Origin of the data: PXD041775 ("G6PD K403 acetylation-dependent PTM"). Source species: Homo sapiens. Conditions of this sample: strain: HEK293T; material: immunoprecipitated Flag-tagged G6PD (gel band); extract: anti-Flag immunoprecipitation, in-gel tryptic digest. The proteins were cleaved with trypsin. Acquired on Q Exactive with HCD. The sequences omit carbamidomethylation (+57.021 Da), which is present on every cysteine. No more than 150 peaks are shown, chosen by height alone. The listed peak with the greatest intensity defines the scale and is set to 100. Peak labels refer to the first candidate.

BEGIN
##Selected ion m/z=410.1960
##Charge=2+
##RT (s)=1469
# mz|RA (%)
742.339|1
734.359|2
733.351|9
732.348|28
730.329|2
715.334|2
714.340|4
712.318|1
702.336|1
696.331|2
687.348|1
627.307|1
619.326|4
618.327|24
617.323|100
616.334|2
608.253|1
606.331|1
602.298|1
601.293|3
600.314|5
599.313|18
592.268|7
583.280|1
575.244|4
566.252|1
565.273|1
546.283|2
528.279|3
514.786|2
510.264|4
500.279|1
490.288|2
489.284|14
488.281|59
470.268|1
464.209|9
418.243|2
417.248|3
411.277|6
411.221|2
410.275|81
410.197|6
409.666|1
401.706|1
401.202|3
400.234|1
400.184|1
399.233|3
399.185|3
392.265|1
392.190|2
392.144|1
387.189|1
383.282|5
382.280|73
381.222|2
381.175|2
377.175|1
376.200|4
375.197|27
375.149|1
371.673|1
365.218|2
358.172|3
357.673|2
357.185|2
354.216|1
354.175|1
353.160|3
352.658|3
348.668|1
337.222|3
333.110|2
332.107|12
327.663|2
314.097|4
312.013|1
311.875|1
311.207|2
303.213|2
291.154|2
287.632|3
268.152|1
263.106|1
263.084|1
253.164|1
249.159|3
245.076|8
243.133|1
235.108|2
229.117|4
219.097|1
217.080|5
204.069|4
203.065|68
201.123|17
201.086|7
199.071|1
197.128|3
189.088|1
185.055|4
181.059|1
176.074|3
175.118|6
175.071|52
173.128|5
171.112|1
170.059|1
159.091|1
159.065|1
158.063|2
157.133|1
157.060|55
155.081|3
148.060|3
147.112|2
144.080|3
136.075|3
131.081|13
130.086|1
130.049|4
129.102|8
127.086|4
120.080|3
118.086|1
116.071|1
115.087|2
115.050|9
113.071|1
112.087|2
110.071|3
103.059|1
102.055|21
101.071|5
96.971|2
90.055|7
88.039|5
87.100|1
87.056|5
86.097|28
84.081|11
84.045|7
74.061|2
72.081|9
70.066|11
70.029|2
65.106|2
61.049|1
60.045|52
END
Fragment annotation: 90.055 = y1 +A, 219.097 = y2 +E, 375.197 = y3 +R, 488.281 = y4 +L, 617.323 = y5 +E, 732.348 = y6 +D, 203.065 = b2 +SD, 332.107 = b3 +E, 601.293 = b5 +LR, 730.329 = b6 +E, 201.086 = y2-H2O, 357.185 = y3-H2O, 358.172 = y3-NH3, 470.268 = y4-H2O, 599.313 = y5-H2O, 714.340 = y6-H2O, 357.673 = y6-H2O++, 185.055 = b2-H2O, 314.097 = b3-H2O, 583.280 = b5-H2O, 712.318 = b6-H2O, 60.045 = a1, 175.071 = a2, 702.336 = a6, 410.197 = parent++, 217.080 = int(DE-CO), 243.133 = int(EL), 245.076 = int(DE), 381.222 = int(ELR-H2O), 399.233 = int(ELR), 528.279 = int(ELRE), 84.045 = imm. E-H2O, 86.097 = imm. L/I, 88.039 = imm. D, 102.055 = imm. E, 112.087 = imm. R-NH3, 61.049 = a1 M+1, 87.100 = imm. L/I M+1, 103.059 = imm. E M+1, 176.074 = a2 M+1, 204.069 = b2 M+1, 333.110 = b3 M+1, 376.200 = y3 M+1, 400.234 = int(ELR) M+1, 489.284 = y4 M+1, 490.288 = y4 M+2, 600.314 = y5-H2O M+1, 602.298 = b5 M+1, 618.327 = y5 M+1, 619.326 = y5 M+2, 733.351 = y6 M+1, 734.359 = y6 M+2
Call: SDELREA, confident
Chemical formula: C32H54N10O15
Calculated mass: 818.3770 Da
Error: +0.5 ppm
Backbone bonds with an ion: 6 of 6
Protein match: Glucose-6-phosphate 1-dehydrogenase (G6PD, P11413)
Position in protein: 455-461
Observed mass: 818.377 Da
Order not fixed by the main ion series: none